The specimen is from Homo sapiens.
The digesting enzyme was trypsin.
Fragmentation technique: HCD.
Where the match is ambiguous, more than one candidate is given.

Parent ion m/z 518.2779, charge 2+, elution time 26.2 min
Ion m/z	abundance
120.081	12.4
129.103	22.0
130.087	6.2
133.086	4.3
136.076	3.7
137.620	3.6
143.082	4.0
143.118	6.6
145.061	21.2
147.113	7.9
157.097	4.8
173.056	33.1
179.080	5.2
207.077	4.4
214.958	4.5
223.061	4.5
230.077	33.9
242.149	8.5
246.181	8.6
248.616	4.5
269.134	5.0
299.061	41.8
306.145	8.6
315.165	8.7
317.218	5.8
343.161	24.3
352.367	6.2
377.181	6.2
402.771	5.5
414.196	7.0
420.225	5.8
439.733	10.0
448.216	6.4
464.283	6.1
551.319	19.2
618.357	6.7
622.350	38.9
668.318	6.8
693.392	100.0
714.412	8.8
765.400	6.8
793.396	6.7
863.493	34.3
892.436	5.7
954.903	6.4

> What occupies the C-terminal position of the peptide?
Lysine, i.e. K.

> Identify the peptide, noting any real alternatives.
(carb)-EGIAASFAVK (secure, 99%)

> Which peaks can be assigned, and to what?
120.081 [immonium F]; 129.103 [y1-H2O]; 130.087 [y1-NH3]; 143.082 [int AA]; 145.061 [a1]; 147.113 [y1]; 173.056 [b1]; 230.077 [b2]; 242.149 [int GIA]; 246.181 [y2]; 306.145 [int ASF]; 315.165 [a3]; 317.218 [y3]; 343.161 [b3]; 377.181 [int AASF]; 414.196 [b4]; 464.283 [y4]; 551.319 [y5]; 622.350 [y6]; 693.392 [y7]; 863.493 [y9]

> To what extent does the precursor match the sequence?
The calculated m/z equals 518.2771; accordingly, the error equals +1.5 ppm.